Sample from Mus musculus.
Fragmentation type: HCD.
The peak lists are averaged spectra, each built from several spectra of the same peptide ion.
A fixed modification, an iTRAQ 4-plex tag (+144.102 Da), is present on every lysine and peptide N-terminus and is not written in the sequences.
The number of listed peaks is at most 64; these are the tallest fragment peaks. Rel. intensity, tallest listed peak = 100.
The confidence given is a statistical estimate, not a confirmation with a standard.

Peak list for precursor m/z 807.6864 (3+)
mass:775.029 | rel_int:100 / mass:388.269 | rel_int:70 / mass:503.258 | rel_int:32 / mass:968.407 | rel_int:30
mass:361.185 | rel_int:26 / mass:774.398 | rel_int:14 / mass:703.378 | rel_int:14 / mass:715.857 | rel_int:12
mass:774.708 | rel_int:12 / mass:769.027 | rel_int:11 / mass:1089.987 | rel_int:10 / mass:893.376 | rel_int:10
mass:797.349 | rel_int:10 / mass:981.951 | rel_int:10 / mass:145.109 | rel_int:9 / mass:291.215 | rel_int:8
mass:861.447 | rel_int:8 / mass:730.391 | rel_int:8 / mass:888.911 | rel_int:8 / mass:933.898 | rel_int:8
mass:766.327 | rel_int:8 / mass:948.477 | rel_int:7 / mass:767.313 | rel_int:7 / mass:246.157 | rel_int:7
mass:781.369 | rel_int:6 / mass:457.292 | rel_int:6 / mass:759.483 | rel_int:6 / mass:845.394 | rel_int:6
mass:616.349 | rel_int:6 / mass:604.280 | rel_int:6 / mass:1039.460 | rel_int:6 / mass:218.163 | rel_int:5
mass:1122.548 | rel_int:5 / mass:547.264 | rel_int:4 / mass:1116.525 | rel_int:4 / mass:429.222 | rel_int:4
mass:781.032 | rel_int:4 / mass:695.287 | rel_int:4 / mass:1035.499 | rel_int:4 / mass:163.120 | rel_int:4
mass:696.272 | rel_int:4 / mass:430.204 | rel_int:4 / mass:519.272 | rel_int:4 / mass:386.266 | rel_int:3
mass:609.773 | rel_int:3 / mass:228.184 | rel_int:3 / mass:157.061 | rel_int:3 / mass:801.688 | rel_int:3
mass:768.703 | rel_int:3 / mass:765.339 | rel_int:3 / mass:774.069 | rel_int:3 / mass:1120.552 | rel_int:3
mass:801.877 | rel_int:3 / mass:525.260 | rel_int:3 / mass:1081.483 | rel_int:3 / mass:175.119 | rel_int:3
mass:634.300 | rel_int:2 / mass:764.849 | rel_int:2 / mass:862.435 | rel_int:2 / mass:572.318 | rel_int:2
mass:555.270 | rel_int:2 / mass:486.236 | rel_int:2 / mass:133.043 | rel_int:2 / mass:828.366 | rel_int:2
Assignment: TDWSSGDASRPSSDSADS(ph)PK, probability 99%
PTMs: phosphorylation on S18; Bonds covered: 10 of 19; Organism: Mus musculus; Residues whose order the peaks leave open: S5-D7, A8-R10, P11-D14, S15-D17
Fragment annotation: 291.22 (y(1)), 388.27 (y(2)), 555.27 (y(3)), 828.37 (y(6)), 764.85 (y(13)++), 246.16 (b(1)), 361.19 (b(2)), 547.26 (b(3)), 634.30 (b(4)), 893.38 (b(7)), 604.28 (b(10)++), 797.35 (b(14)++), 933.90 (b(17)++), 457.29 (y(3)-H3PO4), 572.32 (y(4)-H3PO4), 730.39 (y(6)-H3PO4), 1116.53 (y(10)-H3PO4), 715.86 (y(13)-H3PO4++), 801.88 (y(15)-H3PO4++), 888.91 (y(17)-H3PO4++), 981.95 (y(18)-H3PO4++), 1039.46 (y(19)-H3PO4++), 968.41 (b(18)-H3PO4++), 218.16 (a(1)), 519.27 (a(3)), 775.03 (p-H3PO4+++), 801.69 (p-H2O+++), 430.20 (int. DASR), 145.11 (whole tag), 765.34 (y(13)++ 13C)